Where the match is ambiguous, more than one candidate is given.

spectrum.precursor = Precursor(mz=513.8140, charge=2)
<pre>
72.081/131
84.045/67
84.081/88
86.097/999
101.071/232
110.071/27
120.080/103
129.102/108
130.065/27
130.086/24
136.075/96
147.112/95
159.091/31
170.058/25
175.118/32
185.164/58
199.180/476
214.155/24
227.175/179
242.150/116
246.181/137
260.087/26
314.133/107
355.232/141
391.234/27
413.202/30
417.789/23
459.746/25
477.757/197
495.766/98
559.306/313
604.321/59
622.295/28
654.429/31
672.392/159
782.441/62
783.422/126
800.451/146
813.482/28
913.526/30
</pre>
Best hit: ILQLPTDVK
Probability: 0.99
Other contenders: none in contention
PTMs: none | Precursor error: +1.3 ppm | Intensity explained: 80% | From protein: Nonsense-mediated mRNA decay protein 2 (NMD2, P38798) | Taxon: Saccharomyces cerevisiae | Observed mass: 1025.613 Da | Residues the ladder does not order: P5-D7
Fragment assignments:
- imm V, 72.081
- imm Q-17, 84.045
- imm K-17, 84.081
- imm L/I, 86.097
- imm Q, 101.071
- y(1)-18, 129.102
- y(1)-17, 130.086
- y(1), 147.112
- a(2), 199.180
- internal-LQ-28, 214.155
- b(2), 227.175
- internal-LQ, 242.150
- y(2), 246.181
- internal-PTD, 314.133
- b(3), 355.232
- internal-PTDV, 413.202
- y(5), 559.306
- y(6), 672.392
- y(7)-18, 782.441
- y(7)-17, 783.422
- y(7), 800.451
- y(8), 913.526

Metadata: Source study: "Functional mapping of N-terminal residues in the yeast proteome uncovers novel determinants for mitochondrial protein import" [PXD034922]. Derived from Saccharomyces cerevisiae. IgG affinity purification of protein A-tagged NAT subunits with ribosomes; overnight trypsin digestion; nanoLC C18 50 cm column, 98 min gradient; Q Exactive Plus, positive mode, Top20 data-dependent HCD. Experimental condition: strain: BY4741; material: cells; genotype: ARD1-protein A tagged; treatment: bait Ard1p (NatA); extract: IgG affinity purification of translating ribosomes (sel-TRAP). Enzymatic digestion was performed using trypsin. Frag. method: HCD.